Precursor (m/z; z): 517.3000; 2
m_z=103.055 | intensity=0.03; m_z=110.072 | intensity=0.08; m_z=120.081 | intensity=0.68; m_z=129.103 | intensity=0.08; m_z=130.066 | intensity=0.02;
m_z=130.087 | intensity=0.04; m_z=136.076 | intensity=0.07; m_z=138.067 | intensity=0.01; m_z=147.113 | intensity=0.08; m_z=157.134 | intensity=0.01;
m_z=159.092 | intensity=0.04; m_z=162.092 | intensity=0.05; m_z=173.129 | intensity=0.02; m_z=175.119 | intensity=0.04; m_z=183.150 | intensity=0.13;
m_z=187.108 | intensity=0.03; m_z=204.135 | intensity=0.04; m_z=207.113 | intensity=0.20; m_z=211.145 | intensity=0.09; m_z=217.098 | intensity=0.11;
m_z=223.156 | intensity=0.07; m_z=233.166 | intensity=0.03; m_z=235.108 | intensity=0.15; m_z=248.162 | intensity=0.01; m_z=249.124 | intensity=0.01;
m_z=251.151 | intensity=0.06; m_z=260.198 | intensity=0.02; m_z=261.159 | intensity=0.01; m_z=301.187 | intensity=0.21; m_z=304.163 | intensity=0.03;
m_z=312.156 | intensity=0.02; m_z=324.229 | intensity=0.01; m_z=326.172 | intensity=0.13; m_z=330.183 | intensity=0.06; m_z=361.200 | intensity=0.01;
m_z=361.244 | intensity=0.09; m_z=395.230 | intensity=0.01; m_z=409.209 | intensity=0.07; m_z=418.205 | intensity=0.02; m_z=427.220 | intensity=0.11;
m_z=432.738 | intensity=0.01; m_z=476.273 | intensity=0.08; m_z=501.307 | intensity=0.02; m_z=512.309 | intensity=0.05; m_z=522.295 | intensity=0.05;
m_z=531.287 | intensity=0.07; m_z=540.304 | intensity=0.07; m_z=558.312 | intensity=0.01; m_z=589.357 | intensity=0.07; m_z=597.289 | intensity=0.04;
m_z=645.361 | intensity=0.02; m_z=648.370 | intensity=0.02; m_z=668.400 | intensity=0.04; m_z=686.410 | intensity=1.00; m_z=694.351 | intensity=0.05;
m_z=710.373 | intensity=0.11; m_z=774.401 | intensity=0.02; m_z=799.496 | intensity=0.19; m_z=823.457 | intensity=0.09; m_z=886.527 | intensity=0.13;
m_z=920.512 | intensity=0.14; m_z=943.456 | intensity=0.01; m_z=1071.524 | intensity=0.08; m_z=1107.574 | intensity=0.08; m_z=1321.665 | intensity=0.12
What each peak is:
147.113	y(1) +K
260.198	y(2) +L
361.244	y(3) +T
476.273	y(4) +D
589.357	y(5) +L
686.410	y(6) +P
799.496	y(7) +L
886.527	y(8) +S
235.108	b(2) +FS
774.401	b(7)
129.103	y(1)-H2O
130.087	y(1)-NH3
668.400	y(6)-H2O
217.098	b(2)-H2O
330.183	b(3)-H2O
207.113	a(2)
183.150	internal-LP-CO
211.145	internal-LP
324.229	internal-LPL
326.172	internal-PLD
427.220	internal-PLDT
540.304	internal-PLDTL
120.081	imm(F)
Putative peptide: FSLPLDTLK
Confidence in the match: 0.99
PTMs: none
Calculated mass: 1032.5855 Da
Mass error: -0.1 ppm
Explained intensity: 65%
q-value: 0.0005

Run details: The sample under study is from Trypanosoma brucei. Recorded for this sample: material: cells; time: bloodstream form. The peptides come from proteins digested with trypsin. The instrument was Q Exactive. Processing: isotope clusters collapsed and converted to charge 1; other peaks left as measured.